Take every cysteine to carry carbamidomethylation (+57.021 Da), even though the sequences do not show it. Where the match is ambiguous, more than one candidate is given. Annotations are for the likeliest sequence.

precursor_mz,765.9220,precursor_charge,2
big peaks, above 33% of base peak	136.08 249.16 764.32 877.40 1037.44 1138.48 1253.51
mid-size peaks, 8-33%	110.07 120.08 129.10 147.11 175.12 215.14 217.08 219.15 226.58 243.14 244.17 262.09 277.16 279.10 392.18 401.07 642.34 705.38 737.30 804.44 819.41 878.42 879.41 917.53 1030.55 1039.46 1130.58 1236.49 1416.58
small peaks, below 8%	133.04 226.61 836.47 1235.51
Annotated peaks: y1 at 175.12; y8 at 917.53; y7 at 804.44; y6 at 705.38; a2 at 215.14; b2 at 243.14
ID: LEENKLVAMSQLR
Conf.: high
Elemental formula: C65H115N19O21S; Error: +3.8 ppm; Share of listed intensity explained: 12%; Precursor neutral mass: 1529.829 Da; Order not shown by the fragments: L1-E2, E3-K5, A8-L12

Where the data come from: Sample species: Arabidopsis thaliana. Conditions of this sample: strain: Col-0; genotype: wild type; treatment: 15N metabolic labelling. The digest was prepared with trypsin. Measured on Orbitrap Exploris 240 (HCD).